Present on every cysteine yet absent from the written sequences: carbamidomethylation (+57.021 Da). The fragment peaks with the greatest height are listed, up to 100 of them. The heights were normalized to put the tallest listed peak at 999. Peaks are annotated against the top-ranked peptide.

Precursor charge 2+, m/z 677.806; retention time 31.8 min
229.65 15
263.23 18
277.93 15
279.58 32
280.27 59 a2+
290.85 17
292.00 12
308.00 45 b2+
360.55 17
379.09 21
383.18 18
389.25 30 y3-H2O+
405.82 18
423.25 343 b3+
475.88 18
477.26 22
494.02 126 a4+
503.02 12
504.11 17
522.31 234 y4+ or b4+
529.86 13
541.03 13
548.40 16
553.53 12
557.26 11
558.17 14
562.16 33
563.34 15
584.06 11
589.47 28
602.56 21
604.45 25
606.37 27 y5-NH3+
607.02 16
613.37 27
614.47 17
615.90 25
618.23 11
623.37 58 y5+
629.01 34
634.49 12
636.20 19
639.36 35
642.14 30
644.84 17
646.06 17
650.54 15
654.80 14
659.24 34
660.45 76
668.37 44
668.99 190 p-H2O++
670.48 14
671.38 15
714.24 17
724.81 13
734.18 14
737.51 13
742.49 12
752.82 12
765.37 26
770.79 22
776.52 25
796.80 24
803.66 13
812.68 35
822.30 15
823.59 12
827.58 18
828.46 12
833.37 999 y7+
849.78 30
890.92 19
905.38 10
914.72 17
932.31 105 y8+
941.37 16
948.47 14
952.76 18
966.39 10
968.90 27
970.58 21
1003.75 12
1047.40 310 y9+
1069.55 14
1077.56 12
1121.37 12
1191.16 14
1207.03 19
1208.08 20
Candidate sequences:
1) CFDVPITDEMK, probability 0.99
Formula: C58H91N13O20S2
Calculated mass: 1353.5945 Da
Share of listed intensity explained: 63%
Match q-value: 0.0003
Neutral mass: 1353.597 Da
Order not shown by the fragments: C1-F2, P5-I6, T7-K11

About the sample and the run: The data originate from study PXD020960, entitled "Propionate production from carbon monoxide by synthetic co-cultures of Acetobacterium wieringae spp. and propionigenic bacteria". Species in the dataset: Acetobacterium wieringae and Anaerotignum neopropionicum DSM 3847. Experimental condition: strain: Acetobacterium wieringae strain JM + Anaerotignum neopropionicum DSM 3847; material: cell pellet; treatment: carbon monoxide with 20 mM acetate; medium: basal medium with 1 mM formate, 0.1 g/L yeast extract, 20 mM acetate, CO/N2/CO2 (50:30:20) headspace; time: day 4; extract: SDS lysate, in-gel trypsin digest; fraction: gel slice 1. Digestion: trypsin. The fragmentation method was CID, and the measurements were made on LTQ Orbitrap. The fragment scans are low resolution (about ±0.5 m/z).